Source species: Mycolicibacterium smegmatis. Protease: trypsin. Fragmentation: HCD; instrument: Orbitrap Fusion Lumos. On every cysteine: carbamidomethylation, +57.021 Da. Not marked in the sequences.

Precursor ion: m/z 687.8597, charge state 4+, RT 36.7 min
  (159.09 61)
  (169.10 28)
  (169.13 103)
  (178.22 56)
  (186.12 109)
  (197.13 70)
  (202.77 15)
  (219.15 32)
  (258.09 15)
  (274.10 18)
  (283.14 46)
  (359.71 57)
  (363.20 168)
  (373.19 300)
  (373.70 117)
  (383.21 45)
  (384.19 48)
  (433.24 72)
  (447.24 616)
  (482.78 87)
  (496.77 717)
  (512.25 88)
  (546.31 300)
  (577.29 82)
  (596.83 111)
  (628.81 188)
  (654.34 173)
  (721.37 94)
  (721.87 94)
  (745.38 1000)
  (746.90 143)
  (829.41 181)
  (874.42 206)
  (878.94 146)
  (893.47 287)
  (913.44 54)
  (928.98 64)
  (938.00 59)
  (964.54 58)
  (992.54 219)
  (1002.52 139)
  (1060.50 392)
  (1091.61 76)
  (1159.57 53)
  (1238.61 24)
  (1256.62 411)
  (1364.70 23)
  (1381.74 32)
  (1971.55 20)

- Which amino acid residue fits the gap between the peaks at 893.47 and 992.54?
  Observed difference: 99.07. Matching residue: valine (V). Residue mass: 99.07.

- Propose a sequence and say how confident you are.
  HGARPAGVFVVTDGKPVWEPAVDSTR - 99%

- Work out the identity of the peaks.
  159.09 immonium W
169.10 internal PA
169.13 internal PV-CO
186.12 internal GK
197.13 internal PV
274.10 internal TDG
363.20 y3
373.19 y7(2+)
373.70 b8(2+)
383.21 internal PVW
447.24 b9(2+)
496.77 b10(2+)
512.25 internal PVWE
546.31 b11(2+)
577.29 y5
596.83 b12(2+)
628.81 y11(2+)
654.34 b13(2+)
721.37 y13(2+)
721.87 y13(2+) isotope
745.38 y7
746.90 b15(2+)
829.41 y15(2+)
874.42 y8
878.94 y16(2+)
893.47 b9
938.00 b18(2+)
964.54 a10
992.54 b10
1002.52 b19(2+)
1060.50 y9
1091.61 b11
1159.57 y10
1238.61 y11-H2O
1256.62 y11
1364.70 b14

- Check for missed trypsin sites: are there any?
  It has none.